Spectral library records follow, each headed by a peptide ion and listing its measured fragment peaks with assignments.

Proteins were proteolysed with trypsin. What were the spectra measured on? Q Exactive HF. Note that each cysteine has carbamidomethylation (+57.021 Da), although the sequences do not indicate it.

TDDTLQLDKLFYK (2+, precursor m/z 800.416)
- 217.081 | 100.0 "b_2"
- 433.158 | 93.4 "b_4"
- 1296.103 | 75.1
- 310.175 | 74.6 "y_2"
- 1054.592 | 73.6 "y_8"
- 626.981 | 65.5
- 747.383 | 65.1
- 698.419 | 63.5 "y_5"
- 457.243 | 56.2 "y_3"
- 165.972 | 50.8
- 227.175 | 43.5
- 189.086 | 38.6 "a_2"
Estimated confidence: confident

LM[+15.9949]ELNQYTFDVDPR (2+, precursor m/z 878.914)
- 272.171 | 100.0 "y_2"
- 1222.604 | 20.3
- 180.101 | 16.4
- 261.127 | 12.7 "b_2"
- 175.119 | 12.6 "y_1"
- 390.169 | 12.2 "b_3"
- 837.446 | 9.8
- 1066.503 | 9.8
- 277.085 | 8.5 "internal M[+15.9949]E"
- 1254.578 | 8.4 "y_10"
- 1067.527 | 8.0
- 952.472 | 6.9
- 387.270 | 6.6
- 421.138 | 6.2
- 1224.599 | 5.6
- 1336.688 | 5.2
- 1335.679 | 5.1
- 849.407 | 4.6 "y_7"
- 1012.475 | 4.4 "y_8"
- 292.095 | 4.3
- 197.128 | 3.9 "b_2-CH4SO"
- 736.393 | 2.5
- 790.364 | 2.5
- 1013.465 | 2.4
- 1141.523 | 2.3
- 251.102 | 2.2
- 1165.572 | 2.1
- 326.170 | 2.1 "b_3-CH4SO"
- 1068.516 | 2.1
- 255.144 | 2.0 "y_2-NH3"
- 403.126 | 2.0
- 1166.598 | 1.8
- 506.223 | 1.7
- 748.356 | 1.7 "y_6"
- 1140.561 | 1.7
- 745.996 | 1.7
- 486.267 | 1.6 "y_4"
- 259.074 | 1.6 "internal M[+15.9949]E-H2O"
- 372.159 | 1.5 "b_3-H2O"
- 243.108 | 1.5 "internal NQ"
Estimated confidence: confident

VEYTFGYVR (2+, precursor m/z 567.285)
- 905.452 | 100.0 "y_7"
- 201.123 | 82.3 "a_2"
- 742.384 | 63.1 "y_6"
- 229.118 | 57.6 "b_2"
- 641.339 | 47.3 "y_5"
- 494.271 | 41.3 "y_4"
- 1034.486 | 32.7 "y_8"
- 295.151 | 28.3
- 889.467 | 25.8
- 175.118 | 22.3 "y_1"
- 244.107 | 21.2
- 703.411 | 21.0
- 216.113 | 20.3
- 185.128 | 18.6
- 265.117 | 9.1 "internal YT"
- 183.112 | 8.5
- 548.414 | 8.5
- 257.161 | 8.2 "y_2-NH3"
- 276.166 | 7.8
- 247.107 | 7.3 "internal YT-H2O"
- 409.231 | 5.7
- 192.101 | 5.7
- 306.144 | 5.6 "internal TFG"
- 221.128 | 5.3
- 185.163 | 5.0
- 158.092 | 4.6 "y_1-NH3"
- 159.091 | 4.4
- 157.134 | 4.1
Estimated confidence: confident

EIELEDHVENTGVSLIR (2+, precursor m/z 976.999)
- 988.540 | 100.0 "y_9"
- 1087.614 | 67.6 "y_10"
- 372.176 | 56.1 "b_3"
- 232.139 | 51.3
- 967.990 | 48.8 "prec-H2O^2"
- 1224.665 | 48.1 "y_11"
- 1464.645 | 43.6
- 304.167 | 41.6
- 215.139 | 40.1 "a_2"
- 1339.692 | 39.6 "y_12"
- 866.377 | 38.7 "b_7"
- 1350.519 | 38.2
- 219.148 | 36.2
- 965.459 | 32.8 "b_8"
- 247.143 | 32.4
- 859.504 | 30.4 "y_8"
- 1535.654 | 29.5
- 243.134 | 29.3 "b_2"
- 354.166 | 27.7 "b_3-H2O"
- 1463.613 | 26.9
- 1351.541 | 26.5
- 175.119 | 25.5 "y_1"
- 644.409 | 25.4 "y_6"
- 791.413 | 25.1 "y_14^2"
- 1468.731 | 24.4 "y_13"
- 561.297 | 24.1
- 612.840 | 23.4 "y_11^2"
- 389.254 | 22.8
- 959.483 | 22.5
- 763.352 | 22.5
- 838.388 | 21.8 "a_7"
- 1534.658 | 21.8
- 242.149 | 20.8
- 855.926 | 18.7 "y_15^2"
- 225.123 | 12.9 "b_2-H2O"
- 670.347 | 12.6 "y_12^2"
- 171.112 | 11.9
- 197.127 | 10.6
- 1005.450 | 9.9
- 745.456 | 9.5 "y_7"
Estimated confidence: confident